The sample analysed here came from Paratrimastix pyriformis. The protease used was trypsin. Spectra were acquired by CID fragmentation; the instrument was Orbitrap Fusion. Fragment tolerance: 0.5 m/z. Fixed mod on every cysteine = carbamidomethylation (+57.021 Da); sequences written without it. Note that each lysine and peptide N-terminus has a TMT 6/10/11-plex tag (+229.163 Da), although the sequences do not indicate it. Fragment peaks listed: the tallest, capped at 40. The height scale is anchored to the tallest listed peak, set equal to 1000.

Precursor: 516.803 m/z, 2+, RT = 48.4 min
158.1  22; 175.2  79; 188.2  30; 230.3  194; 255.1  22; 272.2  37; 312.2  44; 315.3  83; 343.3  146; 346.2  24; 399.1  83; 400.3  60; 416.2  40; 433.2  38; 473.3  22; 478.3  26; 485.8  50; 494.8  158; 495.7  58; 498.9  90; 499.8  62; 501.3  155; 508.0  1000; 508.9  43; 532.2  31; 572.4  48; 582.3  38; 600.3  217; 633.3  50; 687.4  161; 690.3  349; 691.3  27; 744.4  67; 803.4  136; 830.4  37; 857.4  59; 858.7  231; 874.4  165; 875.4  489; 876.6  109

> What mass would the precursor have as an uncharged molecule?
It is 1031.591 Da, since (m/z − 1.00728) × 2 gives that value.

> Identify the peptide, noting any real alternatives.
LGTVSGNR (secure)

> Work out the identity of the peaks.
[(158.1, "y1-17"), (175.2, "y1"), (272.2, "y2-17"), (315.3, "a1"), (343.3, "b1"), (346.2, "y3"), (400.3, "b2"), (416.2, "y4-17"), (433.2, "y4"), (473.3, "a3"), (501.3, "b3"), (508.0, "precursor-18^2+"), (532.2, "y5"), (572.4, "a4"), (582.3, "b4-18"), (600.3, "b4"), (633.3, "y6"), (687.4, "b5"), (690.3, "y7"), (691.3, "y7 13C"), (744.4, "b6"), (858.7, "b7")]

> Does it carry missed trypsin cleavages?
No missed sites.

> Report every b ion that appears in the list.
b1, b2, b3, b4, b5, b6 and b7.